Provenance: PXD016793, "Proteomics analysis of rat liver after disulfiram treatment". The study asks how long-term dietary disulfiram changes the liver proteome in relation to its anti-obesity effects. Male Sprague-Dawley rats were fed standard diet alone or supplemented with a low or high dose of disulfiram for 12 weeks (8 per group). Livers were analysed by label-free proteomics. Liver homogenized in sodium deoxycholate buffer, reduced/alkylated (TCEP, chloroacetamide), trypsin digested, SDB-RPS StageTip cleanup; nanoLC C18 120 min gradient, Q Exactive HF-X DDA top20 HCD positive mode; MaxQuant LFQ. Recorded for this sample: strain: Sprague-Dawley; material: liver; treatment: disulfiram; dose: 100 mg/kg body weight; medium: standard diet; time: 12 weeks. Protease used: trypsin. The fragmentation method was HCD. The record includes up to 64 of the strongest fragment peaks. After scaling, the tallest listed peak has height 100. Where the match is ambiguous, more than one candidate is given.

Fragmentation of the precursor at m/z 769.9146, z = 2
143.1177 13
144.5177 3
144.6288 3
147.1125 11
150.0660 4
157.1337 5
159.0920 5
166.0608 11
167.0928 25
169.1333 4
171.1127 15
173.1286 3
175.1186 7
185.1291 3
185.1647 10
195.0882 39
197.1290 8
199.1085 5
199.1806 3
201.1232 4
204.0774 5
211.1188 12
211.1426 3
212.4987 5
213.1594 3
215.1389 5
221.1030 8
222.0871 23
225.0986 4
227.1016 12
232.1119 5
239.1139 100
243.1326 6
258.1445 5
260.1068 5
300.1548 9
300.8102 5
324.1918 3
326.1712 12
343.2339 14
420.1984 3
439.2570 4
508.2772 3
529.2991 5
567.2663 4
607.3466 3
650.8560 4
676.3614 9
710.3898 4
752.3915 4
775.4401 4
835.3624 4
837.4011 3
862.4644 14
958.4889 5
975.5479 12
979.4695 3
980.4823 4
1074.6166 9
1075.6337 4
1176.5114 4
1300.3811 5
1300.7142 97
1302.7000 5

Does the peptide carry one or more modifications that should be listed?
No, none to report.

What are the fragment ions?
147.1125	y1
169.1333	int. PV-CO
173.1286	int. IS-CO
185.1647	int. VI-CO
197.1290	int. PV
199.1085	int. PE-CO
201.1232	int. IS
211.1188	a2
213.1594	int. VI
221.1030	b2-H2O
227.1016	int. PE
239.1139	b2
326.1712	int. PEV
343.2339	y3
439.2570	int. PEVI
529.2991	y5
650.8560	y12^2
676.3614	y6
710.3898	y13-H2O^2
775.4401	y7
862.4644	y8
975.5479	y9
1074.6166	y10
1300.7142	y12

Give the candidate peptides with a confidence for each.
THPEVISVFGEPVK
Estimated probability: 99%

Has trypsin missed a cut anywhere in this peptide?
No, none.

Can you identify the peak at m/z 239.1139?
Ion: b2. m/z: 239.1139. Corresponds to the first 2 residues (TH), charge 1+.

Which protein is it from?
Mitochondrial import inner membrane translocase subunit Tim21 (Timm21, Q5U2X7), residues 150 to 163.

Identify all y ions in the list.
y1, y3, y5, y6, y7, y8, y9, y10 and y12.